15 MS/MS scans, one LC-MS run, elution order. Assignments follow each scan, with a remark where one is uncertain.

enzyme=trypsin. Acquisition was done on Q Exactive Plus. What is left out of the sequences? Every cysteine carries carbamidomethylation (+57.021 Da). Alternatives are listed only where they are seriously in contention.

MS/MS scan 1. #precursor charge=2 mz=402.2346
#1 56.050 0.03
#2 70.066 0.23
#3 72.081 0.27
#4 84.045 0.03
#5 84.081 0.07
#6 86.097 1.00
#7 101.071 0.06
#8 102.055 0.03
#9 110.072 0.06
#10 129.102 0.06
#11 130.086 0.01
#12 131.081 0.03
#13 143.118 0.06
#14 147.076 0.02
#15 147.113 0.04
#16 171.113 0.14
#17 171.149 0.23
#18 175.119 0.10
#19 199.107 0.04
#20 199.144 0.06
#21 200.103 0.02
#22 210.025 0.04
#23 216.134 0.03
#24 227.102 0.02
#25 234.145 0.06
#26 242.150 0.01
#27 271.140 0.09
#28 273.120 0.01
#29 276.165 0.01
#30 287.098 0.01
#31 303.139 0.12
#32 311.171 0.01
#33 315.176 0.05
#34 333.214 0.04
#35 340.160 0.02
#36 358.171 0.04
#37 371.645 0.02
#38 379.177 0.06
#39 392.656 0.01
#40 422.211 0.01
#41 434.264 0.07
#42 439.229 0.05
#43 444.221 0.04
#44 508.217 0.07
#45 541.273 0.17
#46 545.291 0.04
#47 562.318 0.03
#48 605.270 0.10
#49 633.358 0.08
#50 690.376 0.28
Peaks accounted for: 147.113 = y1 +K | 234.145 = y2 +S | 333.214 = y3 +V | 434.264 = y4 +T | 562.318 = y5 +Q | 633.358 = y6 +A | 690.376 = y7 +G | 171.113 = b2 +LG | 242.150 = b3 +A | 129.102 = y1-H2O | 130.086 = y1-NH3 | 216.134 = y2-H2O | 545.291 = y5-NH3 | 143.118 = a2 | 200.103 = int. AQ | 358.171 = int. GAQT | 72.081 = Imm-V | 84.045 = Imm-Q-NH3 | 84.081 = Imm-K-NH3 | 86.097 = Imm-L/I | 101.071 = Imm-Q
Matches:
#1 LGAQTVSK (0.99)

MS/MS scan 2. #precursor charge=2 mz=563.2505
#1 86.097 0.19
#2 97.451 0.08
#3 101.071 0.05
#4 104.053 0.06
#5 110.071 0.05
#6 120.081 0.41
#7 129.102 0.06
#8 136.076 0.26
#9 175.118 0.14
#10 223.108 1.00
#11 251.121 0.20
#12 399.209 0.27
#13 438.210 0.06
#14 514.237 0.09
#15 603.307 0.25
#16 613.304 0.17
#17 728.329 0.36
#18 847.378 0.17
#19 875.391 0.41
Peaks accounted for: 175.118 = y1 +R | 399.209 = y3 +HS | 514.237 = y4 +D | 613.304 = y5 +V | 728.329 = y6 +D | 875.391 = y7 +F | 223.108 = a2 | 110.071 = Imm-H | 120.081 = Imm-F | 136.076 = Imm-Y
Matches:
#1 SYFDVDHSR (0.99)

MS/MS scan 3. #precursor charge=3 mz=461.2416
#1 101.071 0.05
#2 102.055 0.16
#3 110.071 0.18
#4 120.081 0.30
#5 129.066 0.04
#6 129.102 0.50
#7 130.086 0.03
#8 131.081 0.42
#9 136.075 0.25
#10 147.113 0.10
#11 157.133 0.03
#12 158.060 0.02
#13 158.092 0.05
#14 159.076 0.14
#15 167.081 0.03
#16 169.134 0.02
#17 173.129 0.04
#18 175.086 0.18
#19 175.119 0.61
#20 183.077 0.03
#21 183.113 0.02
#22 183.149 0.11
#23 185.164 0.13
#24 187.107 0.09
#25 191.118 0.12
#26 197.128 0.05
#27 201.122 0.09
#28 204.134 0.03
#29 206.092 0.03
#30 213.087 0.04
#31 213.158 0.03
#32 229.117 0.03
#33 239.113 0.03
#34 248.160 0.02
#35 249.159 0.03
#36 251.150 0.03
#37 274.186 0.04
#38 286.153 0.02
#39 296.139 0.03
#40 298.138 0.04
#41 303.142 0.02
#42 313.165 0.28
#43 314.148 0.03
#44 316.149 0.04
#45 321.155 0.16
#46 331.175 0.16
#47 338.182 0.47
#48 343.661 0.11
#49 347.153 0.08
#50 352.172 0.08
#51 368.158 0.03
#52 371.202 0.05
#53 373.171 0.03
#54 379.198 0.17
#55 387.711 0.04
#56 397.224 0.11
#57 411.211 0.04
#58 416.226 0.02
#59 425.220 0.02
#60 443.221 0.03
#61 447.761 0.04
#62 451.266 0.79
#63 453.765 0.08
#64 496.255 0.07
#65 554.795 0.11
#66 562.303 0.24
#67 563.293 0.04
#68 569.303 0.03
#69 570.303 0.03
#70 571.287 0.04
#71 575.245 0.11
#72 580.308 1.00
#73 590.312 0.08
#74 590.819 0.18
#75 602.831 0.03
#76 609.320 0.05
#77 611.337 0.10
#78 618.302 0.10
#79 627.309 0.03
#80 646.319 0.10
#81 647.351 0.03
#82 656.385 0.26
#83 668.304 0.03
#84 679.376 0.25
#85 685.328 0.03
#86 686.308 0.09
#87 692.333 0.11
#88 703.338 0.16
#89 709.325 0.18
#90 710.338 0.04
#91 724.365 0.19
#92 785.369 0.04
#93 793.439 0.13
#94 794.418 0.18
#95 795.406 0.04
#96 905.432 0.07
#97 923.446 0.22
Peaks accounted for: 175.119 = y1 +R | 338.182 = y2 +Y | 451.266 = y3 +L | 580.308 = y4 +E | 679.376 = y5 +V | 923.446 = y7 +ED | 627.309 = y9^2 +W(ox)K | 331.175 = b2 +KW(ox) | 703.338 = b5 +KED | 352.172 = b5^2 | 158.092 = y1-NH3 | 321.155 = y2-NH3 | 562.303 = y4-H2O | 905.432 = y7-H2O | 618.302 = y9-H2O^2 | 313.165 = b2-H2O | 314.148 = b2-NH3 | 570.303 = b4-H2O | 571.287 = b4-NH3 | 685.328 = b5-H2O | 686.308 = b5-NH3 | 343.661 = b5-NH3^2 | 201.122 = int. VE-CO | 229.117 = int. VE | 373.171 = int. KED | 575.245 = int. W(ox)KED | 102.055 = Imm-E | 136.075 = Imm-Y
Matches:
#1 KW(ox)KEDVELYR (0.90)

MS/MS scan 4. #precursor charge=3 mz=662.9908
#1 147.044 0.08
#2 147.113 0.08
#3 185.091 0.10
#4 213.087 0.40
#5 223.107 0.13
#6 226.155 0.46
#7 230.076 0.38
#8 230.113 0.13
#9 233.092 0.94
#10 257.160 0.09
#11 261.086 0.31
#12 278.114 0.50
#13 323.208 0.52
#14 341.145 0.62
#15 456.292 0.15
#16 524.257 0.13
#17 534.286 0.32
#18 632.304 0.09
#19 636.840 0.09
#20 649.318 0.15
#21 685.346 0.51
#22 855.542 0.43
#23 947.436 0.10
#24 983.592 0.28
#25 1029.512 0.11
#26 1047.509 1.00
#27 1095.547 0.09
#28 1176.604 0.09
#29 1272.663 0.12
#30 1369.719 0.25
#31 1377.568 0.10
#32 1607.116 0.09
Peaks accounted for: 147.113 = y1 +K | 534.286 = y5 | 649.318 = y6 +D | 1047.509 = y10 | 524.257 = y10^2 | 1272.663 = y12 +PK | 636.840 = y12^2 | 1369.719 = y13 +P | 278.114 = b2 +YN | 257.160 = y2-H2O | 1029.512 = y10-H2O | 261.086 = b2-NH3 | 323.208 = int. PPK | 341.145 = int. PDQ
Matches:
#1 YNPDQPPKPGMIDSATQK (0.90)

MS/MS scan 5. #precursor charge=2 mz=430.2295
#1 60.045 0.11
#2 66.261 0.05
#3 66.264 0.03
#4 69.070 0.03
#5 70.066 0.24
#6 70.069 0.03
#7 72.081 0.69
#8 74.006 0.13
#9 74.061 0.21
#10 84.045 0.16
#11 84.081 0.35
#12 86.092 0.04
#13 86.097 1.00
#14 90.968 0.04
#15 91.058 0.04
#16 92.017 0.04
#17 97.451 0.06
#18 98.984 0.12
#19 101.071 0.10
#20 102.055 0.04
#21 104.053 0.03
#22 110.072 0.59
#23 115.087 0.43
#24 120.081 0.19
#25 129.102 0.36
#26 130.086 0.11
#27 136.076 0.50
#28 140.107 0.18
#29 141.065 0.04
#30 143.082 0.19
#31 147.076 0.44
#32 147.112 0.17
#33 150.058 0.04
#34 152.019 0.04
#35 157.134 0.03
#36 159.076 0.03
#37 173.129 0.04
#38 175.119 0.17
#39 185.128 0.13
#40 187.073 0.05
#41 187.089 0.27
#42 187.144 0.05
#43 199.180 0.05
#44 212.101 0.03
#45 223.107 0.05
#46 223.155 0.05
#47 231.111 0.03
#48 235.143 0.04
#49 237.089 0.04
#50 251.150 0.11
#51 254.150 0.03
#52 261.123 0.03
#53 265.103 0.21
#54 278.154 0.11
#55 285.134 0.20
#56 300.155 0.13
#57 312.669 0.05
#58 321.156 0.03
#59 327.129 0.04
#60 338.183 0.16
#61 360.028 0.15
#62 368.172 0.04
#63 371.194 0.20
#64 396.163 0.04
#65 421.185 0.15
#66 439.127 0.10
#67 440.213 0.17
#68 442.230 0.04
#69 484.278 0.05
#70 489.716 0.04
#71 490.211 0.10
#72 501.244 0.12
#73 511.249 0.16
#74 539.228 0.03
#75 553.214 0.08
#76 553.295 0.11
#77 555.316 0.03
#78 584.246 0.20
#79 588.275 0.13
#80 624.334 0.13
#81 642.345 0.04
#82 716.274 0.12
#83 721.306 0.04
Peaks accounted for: 147.076 = y2 +AG | 185.128 = b2 +IA | 300.155 = b3 +D | 371.194 = b4 +A | 484.278 = b5 +L | 555.316 = b6 +A | 642.345 = b7 +S | 624.334 = b7-H2O | 157.134 = a2 | 60.045 = Imm-S | 86.097 = Imm-L/I
Matches:
#1 IADALASAAG (0.85)

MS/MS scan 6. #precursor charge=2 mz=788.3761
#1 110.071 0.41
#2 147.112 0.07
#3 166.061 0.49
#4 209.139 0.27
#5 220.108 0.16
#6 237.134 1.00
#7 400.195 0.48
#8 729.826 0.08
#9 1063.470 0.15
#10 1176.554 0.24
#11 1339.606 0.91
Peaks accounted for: 147.112 = y1 +K | 1063.470 = y8 | 1176.554 = y9 +L | 1339.606 = y10 +Y | 237.134 = b2 +VH | 400.195 = b3 +Y | 729.826 = y11-H2O^2 | 209.139 = a2 | 110.071 = Imm-H
Matches:
#1 VHYLDQTEQWEK (0.90)

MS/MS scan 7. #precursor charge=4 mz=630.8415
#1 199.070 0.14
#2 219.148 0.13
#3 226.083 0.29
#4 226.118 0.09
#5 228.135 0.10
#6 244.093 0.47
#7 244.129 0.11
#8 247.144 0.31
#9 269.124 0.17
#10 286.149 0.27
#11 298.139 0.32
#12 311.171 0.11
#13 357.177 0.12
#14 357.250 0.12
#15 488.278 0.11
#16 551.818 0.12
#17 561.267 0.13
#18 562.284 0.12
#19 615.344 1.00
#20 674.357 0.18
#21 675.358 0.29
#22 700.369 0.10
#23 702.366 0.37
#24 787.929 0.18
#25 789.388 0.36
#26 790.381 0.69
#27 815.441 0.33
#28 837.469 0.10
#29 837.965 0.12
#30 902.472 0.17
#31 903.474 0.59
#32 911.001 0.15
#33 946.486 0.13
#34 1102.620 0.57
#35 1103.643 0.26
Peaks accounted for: 615.344 = y6 | 1102.620 = y10 | 551.818 = y10^2 | 787.929 = y14^2 | 837.469 = y15^2 +V | 911.001 = y16^2 +F | 286.149 = b2 +(carb)-NK | 700.369 = b6 | 946.486 = b8 +FV | 902.472 = y16-NH3^2 | 269.124 = b2-NH3 | 837.965 = y15^2 M+1
Matches:
#1 (carb)-NKESVVFVQTDKPVYKPGQSVK (0.25)

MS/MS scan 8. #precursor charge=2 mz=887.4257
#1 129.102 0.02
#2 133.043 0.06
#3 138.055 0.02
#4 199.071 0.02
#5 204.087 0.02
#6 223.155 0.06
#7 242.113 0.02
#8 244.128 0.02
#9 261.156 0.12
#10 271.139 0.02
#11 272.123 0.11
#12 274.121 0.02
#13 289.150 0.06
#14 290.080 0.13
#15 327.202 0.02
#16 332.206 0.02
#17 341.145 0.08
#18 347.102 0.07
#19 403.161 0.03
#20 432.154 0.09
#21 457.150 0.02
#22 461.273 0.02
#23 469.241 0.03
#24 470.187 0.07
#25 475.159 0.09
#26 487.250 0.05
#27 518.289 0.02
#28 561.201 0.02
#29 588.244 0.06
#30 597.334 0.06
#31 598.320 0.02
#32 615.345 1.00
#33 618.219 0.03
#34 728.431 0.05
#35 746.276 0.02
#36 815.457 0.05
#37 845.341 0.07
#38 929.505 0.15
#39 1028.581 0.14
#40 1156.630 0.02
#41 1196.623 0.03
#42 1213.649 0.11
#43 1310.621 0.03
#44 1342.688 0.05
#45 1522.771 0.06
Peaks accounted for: 261.156 = y2 +NK | 461.273 = y4 +SI | 518.289 = y5 +G | 615.345 = y6 +P | 728.431 = y7 +L | 815.457 = y8 +S | 929.505 = y9 +N | 1028.581 = y10 +V | 1156.630 = y11 +Q | 1213.649 = y12 +G | 1342.688 = y13 +E | 272.123 = b2 +(carb)-DI | 432.154 = b3 +C | 561.201 = b4 +E | 618.219 = b5 +G | 746.276 = b6 +Q | 845.341 = b7 +V | 129.102 = y1-H2O | 597.334 = y6-H2O | 598.320 = y6-NH3 | 1196.623 = y12-NH3 | 244.128 = a2 | 242.113 = int. PGS | 274.121 = int. IC | 290.080 = int. CE | 347.102 = int. CEG | 403.161 = int. ICE | 469.241 = int. PGSIN | 475.159 = int. CEGQ | 133.043 = Imm-C(cam)
Matches:
#1 (carb)-DICEGQVNSLPGSINK (0.85)

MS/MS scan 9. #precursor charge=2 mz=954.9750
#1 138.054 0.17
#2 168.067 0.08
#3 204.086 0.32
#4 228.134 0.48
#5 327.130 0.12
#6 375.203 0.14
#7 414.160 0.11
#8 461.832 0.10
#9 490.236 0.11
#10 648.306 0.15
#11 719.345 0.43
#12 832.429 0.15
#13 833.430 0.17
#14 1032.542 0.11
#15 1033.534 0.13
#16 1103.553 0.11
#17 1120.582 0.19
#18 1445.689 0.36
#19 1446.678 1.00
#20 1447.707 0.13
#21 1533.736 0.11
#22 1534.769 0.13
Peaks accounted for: 490.236 = y4 | 648.306 = y6 +SA | 719.345 = y7 +A | 832.429 = y8 +L | 1032.542 = y10 +SI | 1445.689 = y14 | 228.134 = b2 +LN | 375.203 = b3 +F | 327.130 = int. PND | 414.160 = int. SPND | 833.430 = y8 M+1
Matches:
#1 LNFSPNDSSILASASNNR as its M+2 isotope (0.85)

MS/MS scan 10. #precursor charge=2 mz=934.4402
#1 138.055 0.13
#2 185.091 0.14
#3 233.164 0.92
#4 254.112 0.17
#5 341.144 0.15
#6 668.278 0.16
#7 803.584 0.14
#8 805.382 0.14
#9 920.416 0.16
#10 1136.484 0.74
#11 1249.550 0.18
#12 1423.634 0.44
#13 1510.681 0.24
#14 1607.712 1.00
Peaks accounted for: 805.382 = y6 | 920.416 = y7 +D | 1136.484 = y9 +SE | 1249.550 = y10 +L | 1423.634 = y12 +SS | 1510.681 = y13 +S | 1607.712 = y14 +P | 233.164 = a2 | 185.091 = int. PS
Matches:
#1 FIPSSSLSEDREDCIL (0.90)

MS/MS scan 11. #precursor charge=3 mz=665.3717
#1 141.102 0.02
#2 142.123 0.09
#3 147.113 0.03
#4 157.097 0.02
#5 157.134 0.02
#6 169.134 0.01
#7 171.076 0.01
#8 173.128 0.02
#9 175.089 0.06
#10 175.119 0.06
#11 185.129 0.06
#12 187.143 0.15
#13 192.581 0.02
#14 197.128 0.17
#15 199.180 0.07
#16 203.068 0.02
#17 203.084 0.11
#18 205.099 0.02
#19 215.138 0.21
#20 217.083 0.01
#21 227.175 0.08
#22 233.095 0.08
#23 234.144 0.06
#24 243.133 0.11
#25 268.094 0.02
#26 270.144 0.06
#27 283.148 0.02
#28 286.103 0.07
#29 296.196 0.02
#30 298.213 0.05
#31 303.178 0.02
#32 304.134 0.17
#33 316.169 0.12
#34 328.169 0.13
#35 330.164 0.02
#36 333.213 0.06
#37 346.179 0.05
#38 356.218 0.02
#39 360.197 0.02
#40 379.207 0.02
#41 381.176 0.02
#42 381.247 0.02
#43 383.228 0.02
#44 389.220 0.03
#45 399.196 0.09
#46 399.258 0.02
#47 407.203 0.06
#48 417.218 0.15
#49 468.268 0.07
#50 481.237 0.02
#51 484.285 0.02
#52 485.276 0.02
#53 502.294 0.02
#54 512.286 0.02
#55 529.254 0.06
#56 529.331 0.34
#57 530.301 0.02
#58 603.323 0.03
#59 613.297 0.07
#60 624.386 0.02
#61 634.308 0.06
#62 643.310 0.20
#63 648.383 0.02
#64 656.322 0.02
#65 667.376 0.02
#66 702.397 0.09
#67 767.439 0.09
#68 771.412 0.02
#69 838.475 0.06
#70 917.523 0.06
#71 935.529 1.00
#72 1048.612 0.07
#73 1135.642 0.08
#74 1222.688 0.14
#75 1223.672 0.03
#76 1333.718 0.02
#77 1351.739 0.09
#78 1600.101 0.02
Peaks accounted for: 147.113 = y1 +K | 234.144 = y2 +S | 333.213 = y3 +V | 529.331 = y5 +PV | 767.439 = y7 +TH | 838.475 = y8 +A | 935.529 = y9 +P | 468.268 = y9^2 | 1048.612 = y10 +L | 1135.642 = y11 +S | 1222.688 = y12 +S | 215.138 = b2 +IT | 346.179 = b3 +M | 417.218 = b4 +A | 530.301 = b5 +L | 648.383 = y6-H2O | 917.523 = y9-H2O | 603.323 = y12-NH3^2 | 1333.718 = y13-H2O | 197.128 = b2-H2O | 328.169 = b3-H2O | 512.286 = b5-H2O | 187.143 = a2 | 389.220 = a4 | 157.134 = int. AL-CO | 175.089 = int. MA-CO | 185.129 = int. AL | 199.180 = int. LL-CO | 203.084 = int. MA | 205.099 = int. TM-CO | 217.083 = int. ES | 227.175 = int. LL | 233.095 = int. TM | 243.133 = int. LE | 270.144 = int. PAT | 296.196 = int. PVV | 298.213 = int. ALL | 304.134 = int. TMA | 316.169 = int. MAL | 330.164 = int. LES | 356.218 = int. LLE | 383.228 = int. LPAT | 407.203 = int. PATH
Matches:
#1 ITMALLESSLPATHPVVSK (0.99)

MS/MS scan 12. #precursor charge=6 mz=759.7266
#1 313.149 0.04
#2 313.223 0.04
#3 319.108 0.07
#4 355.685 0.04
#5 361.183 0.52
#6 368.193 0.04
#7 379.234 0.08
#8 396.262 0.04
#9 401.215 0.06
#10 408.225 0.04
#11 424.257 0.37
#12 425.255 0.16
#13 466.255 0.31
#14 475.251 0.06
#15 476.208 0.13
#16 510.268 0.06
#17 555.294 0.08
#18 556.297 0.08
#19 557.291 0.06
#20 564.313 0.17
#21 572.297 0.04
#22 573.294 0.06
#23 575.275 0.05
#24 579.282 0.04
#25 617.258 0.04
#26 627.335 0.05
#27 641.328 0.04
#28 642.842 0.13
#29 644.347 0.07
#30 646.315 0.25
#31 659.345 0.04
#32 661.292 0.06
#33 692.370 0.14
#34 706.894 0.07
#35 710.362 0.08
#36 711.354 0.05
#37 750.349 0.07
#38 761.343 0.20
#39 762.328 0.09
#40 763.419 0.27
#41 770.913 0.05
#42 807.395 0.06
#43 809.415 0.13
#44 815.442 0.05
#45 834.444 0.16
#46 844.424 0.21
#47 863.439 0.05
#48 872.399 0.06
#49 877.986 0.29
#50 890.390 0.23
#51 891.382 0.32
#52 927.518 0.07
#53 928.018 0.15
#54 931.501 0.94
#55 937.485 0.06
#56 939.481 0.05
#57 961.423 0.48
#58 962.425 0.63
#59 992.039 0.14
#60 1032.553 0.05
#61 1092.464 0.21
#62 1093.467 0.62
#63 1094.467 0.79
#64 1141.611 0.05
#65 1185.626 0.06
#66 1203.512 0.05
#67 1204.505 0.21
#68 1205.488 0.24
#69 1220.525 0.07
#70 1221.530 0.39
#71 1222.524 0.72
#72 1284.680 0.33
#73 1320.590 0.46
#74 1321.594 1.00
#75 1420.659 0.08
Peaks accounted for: 401.215 = y3 +PER | 573.294 = y5 +AT | 710.362 = y6 +H | 355.685 = y6^2 | 809.415 = y7 +V | 937.485 = y8 +Q | 1284.680 = y11 +PHL | 642.842 = y11^2 | 706.894 = y12^2 +K | 770.913 = y13^2 +Q | 877.986 = y15^2 +TI | 927.518 = y16^2 +V | 992.039 = y17^2 +E | 1141.611 = y19^2 +WL | 475.251 = b4 | 572.297 = b5 +P | 659.345 = b6 +S | 844.424 = b8 +QG | 1185.626 = b11 +LEV | 555.294 = y5-H2O | 1032.553 = y9-H2O | 641.328 = b6-H2O | 939.481 = b9-H2O | 556.297 = y5-H2O M+1 | 928.018 = y16^2 M+1
Matches:
#1 LFVDPSQGLEVTGKYEN(deam)TGFSWLEVTIQKPHLQVHATPER as its M+1 isotope (0.60)
#2 LFVDPSQGLEVTGKYENTGFSWLEVTIQKPHLQVHATPER as its M+2 isotope (0.30)
Deamidation and a 13C precursor both add about 1 Da.

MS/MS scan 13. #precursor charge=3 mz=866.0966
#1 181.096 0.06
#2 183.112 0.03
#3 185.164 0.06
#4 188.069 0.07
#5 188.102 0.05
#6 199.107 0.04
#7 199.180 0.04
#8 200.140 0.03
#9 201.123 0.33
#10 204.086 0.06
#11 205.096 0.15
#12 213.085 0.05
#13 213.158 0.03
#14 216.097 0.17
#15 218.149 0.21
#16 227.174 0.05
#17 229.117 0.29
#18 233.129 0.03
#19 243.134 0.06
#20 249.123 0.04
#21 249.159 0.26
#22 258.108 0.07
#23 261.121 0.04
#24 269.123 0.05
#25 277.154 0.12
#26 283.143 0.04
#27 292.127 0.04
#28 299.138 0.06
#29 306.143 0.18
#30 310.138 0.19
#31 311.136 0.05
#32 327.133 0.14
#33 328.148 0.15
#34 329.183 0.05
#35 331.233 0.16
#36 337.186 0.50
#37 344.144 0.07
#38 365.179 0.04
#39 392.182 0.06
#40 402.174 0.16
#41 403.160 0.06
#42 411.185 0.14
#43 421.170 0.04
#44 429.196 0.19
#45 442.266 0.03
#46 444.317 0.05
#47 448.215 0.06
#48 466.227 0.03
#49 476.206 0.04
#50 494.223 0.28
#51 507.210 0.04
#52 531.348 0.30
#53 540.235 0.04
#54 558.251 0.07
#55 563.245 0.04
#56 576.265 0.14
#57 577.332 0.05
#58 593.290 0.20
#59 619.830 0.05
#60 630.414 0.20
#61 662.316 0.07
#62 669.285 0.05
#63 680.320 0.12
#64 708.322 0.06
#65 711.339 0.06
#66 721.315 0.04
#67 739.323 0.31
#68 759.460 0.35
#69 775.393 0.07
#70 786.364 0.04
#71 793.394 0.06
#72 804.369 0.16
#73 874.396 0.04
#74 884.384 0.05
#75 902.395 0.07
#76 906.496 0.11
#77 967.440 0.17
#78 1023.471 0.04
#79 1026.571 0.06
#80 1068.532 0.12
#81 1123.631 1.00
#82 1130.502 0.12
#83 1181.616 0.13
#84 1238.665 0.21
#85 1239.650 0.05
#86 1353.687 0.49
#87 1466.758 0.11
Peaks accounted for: 218.149 = y2 +AK | 331.233 = y3 +I | 444.317 = y4 +I | 531.348 = y5 +S | 630.414 = y6 +V | 759.460 = y7 +E | 1026.571 = y10 +N(-nh3)GL | 1123.631 = y11 +P | 1238.665 = y12 +D | 619.830 = y12^2 | 1353.687 = y13 +D | 1466.758 = y14 +I | 229.117 = b2 +VE | 804.369 = b7 | 967.440 = b8 +Y | 1130.502 = b9 +Y | 200.140 = y2-H2O | 786.364 = b7-H2O | 201.123 = a2 | 181.096 = int. PT-H2O | 199.107 = int. PT | 199.180 = int. II-CO | 213.085 = int. DP | 227.174 = int. II | 243.134 = int. LE | 249.123 = int. TF | 249.159 = int. YI-CO | 277.154 = int. YI | 283.143 = int. FY-CO | 299.138 = int. YY-CO | 310.138 = int. EPT-H2O | 311.136 = int. FY | 327.133 = int. YY | 328.148 = int. EPT | 344.144 = int. IDD | 365.179 = int. PN(-nh3)GL | 392.182 = int. YID | 429.196 = int. PTET | 494.223 = int. PN(-nh3)GLE | 507.210 = int. YIDD | 576.265 = int. PTETF | 593.290 = int. PN(-nh3)GLEV | 739.323 = int. PTETFY
Matches:
#1 VEPTETFYYIDDPN(-nh3)GLEVSIIAK (0.70)

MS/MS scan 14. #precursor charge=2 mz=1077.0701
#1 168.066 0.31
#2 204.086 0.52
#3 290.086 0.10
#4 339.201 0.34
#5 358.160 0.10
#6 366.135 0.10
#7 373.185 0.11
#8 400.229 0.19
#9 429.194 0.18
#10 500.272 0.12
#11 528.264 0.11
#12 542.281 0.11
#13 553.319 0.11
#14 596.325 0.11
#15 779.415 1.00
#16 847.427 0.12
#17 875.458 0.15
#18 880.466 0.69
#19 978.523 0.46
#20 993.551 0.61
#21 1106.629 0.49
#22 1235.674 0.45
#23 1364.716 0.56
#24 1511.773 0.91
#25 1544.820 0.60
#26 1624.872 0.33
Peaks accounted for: 553.319 = y5 | 779.415 = y7 +PE | 880.466 = y8 +T | 993.551 = y9 +L | 1106.629 = y10 +L | 1235.674 = y11 +E | 1364.716 = y12 +E | 1511.773 = y13 +F | 1624.872 = y14 +L | 528.264 = b5 | 500.272 = a5 | 358.160 = int. DEL | 429.194 = int. ADEL
Matches:
#1 VADELLFEELLTPEGAHIR as its M+1 isotope (0.99)

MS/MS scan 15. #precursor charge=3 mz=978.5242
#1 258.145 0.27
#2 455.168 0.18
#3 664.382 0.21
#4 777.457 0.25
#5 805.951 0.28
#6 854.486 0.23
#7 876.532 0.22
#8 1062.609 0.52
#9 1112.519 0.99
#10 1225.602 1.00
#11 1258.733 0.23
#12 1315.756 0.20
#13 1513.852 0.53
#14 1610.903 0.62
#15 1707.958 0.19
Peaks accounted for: 664.382 = y6 | 777.457 = y7 +L | 876.532 = y8 +V | 1062.609 = y9 +W | 1258.733 = y11 +PV | 1315.756 = y12 +G | 1513.852 = y14 +PT | 1610.903 = y15 +P | 805.951 = y15^2 | 1707.958 = y16 +P | 854.486 = y16^2 | 1112.519 = b10 | 1225.602 = b11 +I | 455.168 = int. HAMD
Matches:
#1 LCTVALHAMDIPPPTGPVWVLGATFIR as its M+1 isotope (0.90)